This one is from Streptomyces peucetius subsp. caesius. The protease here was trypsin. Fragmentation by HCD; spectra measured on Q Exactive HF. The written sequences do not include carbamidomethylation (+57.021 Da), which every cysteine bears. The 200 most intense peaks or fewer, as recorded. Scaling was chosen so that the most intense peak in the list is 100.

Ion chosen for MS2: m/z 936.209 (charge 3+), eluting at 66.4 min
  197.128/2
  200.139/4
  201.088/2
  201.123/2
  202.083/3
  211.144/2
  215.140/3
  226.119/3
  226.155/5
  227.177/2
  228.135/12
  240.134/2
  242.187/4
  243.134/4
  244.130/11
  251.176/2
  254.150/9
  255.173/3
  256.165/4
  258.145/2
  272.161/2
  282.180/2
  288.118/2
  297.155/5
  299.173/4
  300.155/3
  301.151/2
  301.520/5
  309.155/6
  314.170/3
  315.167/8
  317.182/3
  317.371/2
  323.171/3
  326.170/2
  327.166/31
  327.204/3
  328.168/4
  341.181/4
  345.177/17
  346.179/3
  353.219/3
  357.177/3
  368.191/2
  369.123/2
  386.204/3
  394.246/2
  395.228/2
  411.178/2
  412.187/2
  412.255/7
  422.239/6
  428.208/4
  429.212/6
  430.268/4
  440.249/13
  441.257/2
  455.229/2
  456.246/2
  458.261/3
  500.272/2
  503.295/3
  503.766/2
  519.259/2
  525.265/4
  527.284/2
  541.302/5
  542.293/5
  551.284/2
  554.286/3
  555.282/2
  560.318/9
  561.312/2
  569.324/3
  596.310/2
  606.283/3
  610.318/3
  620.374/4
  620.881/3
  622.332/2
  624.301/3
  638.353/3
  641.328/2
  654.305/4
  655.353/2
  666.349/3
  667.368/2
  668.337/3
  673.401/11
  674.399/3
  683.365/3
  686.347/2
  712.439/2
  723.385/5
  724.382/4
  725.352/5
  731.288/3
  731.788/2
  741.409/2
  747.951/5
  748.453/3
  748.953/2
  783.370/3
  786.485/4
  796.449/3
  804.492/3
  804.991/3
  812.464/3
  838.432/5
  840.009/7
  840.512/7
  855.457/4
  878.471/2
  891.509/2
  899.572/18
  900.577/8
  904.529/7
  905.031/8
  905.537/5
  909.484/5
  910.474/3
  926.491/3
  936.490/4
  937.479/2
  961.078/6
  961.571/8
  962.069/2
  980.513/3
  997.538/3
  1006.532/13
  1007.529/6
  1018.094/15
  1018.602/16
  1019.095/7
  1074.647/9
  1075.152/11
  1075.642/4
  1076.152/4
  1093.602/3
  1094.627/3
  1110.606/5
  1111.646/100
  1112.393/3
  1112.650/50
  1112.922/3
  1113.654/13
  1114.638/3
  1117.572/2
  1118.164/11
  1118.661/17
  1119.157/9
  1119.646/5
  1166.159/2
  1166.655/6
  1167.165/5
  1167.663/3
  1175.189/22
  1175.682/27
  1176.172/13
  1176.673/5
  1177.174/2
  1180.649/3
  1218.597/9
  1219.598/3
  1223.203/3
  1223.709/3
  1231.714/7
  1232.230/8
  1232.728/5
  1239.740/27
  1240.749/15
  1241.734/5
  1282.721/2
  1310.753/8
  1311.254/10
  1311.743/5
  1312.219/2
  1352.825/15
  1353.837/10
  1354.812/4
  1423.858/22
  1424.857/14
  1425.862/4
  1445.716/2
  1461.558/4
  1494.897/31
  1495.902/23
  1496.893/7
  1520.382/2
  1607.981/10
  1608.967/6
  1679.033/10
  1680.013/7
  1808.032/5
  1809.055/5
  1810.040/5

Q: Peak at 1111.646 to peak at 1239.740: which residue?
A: gap=128.094; residue=lysine (K); residue mass=128.095

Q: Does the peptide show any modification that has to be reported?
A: None to report.

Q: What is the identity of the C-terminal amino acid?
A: The residue is arginine (R).

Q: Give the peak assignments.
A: 503.295 (y4) | 560.318 (y5) | 673.401 (y6) | 786.485 (y7) | 899.572 (y8) | 1111.646 (y10) | 1239.740 (y11) | 620.374 (y11++) | 1352.825 (y12) | 1423.858 (y13) | 712.439 (y13++) | 1494.897 (y14) | 747.951 (y14++) | 1607.981 (y15) | 804.492 (y15++) | 1679.033 (y16) | 840.009 (y16++) | 1808.032 (y17) | 904.529 (y17++) | 961.078 (y18++) | 1018.094 (y19++) | 1074.647 (y20++) | 1118.164 (y21++) | 1175.189 (y22++) | 1231.714 (y23++) | 1310.753 (y25++) | 244.130 (b3) | 345.177 (b4) | 458.261 (b5) | 1094.627 (y10-NH3) | 1166.159 (y22-H2O++) | 1166.655 (y22-NH3++) | 1223.203 (y23-NH3++) | 226.119 (b3-H2O) | 327.166 (b4-H2O) | 440.249 (b5-H2O) | 554.286 (b6-H2O) | 555.282 (b6-NH3) | 641.328 (b7-H2O) | 317.182 (a4) | 430.268 (a5) | 197.128 (internal TI-H2O) | 200.139 (internal IN-CO) | 201.088 (internal EA) | 201.123 (internal SL) | 202.083 (internal NS) | 215.140 (internal TI) | 226.155 (internal KP) | 227.177 (internal LI) | 228.135 (internal IN) | 240.134 (internal VGT-H2O) | 242.187 (internal LK) | 243.134 (internal LE) | 254.150 (internal GTI-H2O) | 256.165 (internal AIA) | 258.145 (internal VGT) | 272.161 (internal GTI) | 297.155 (internal INS-H2O) | 314.170 (internal LEA) | 315.167 (internal INS) | 326.170 (internal PDL) | 327.204 (internal AIAA) | 341.181 (internal KPD) | 357.177 (internal NLE) | 386.204 (internal GTIN) | 429.212 (internal NSLN) | 328.168 (b4-H2O isotope) | 346.179 (b4 isotope) | 441.257 (b5-H2O isotope) | 620.881 (y11++ isotope) | 674.399 (y6 isotope) | 748.453 (y14++ isotope) | 748.953 (y14++ 2nd isotope) | 804.991 (y15++ isotope) | 840.512 (y16++ isotope) | 900.577 (y8 isotope) | 905.031 (y17++ isotope) | 905.537 (y17++ 2nd isotope) | 1018.602 (y19++ isotope) | 1019.095 (y19++ 2nd isotope) | 1075.152 (y20++ isotope) | 1112.650 (y10 isotope) | 1113.654 (y10 2nd isotope) | 1118.661 (y21++ isotope) | 1119.157 (y21++ 2nd isotope) | 1167.165 (y22-NH3++ isotope) | 1167.663 (y22-NH3++ 2nd isotope) | 1175.682 (y22++ isotope) | 1223.709 (y23-NH3++ isotope) | 1240.749 (y11 isotope) | 1311.254 (y25++ isotope) | 1353.837 (y12 isotope) | 1424.857 (y13 isotope) | 1425.862 (y13 2nd isotope) | 1495.902 (y14 isotope) | 1496.893 (y14 2nd isotope)

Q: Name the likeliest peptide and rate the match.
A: {"SVGTINSLNLEAIAALKPDLILGSQLR": "99%"}

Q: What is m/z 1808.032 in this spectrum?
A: The signal at m/z 1808.032 corresponds to y17, namely the last 17 residues (EAIAALKPDLILGSQLR), charge 1+.

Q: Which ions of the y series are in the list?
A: y4, y5, y6, y7, y8, y10, y11, y12, y13, y14, y15, y16, y17, y18, y19, y20, y21, y22, y23 and y25.

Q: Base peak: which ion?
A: The ion at m/z 1111.646 is y10, corresponding to the last 10 residues (PDLILGSQLR), charge 1+.

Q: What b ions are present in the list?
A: b3, b4 and b5.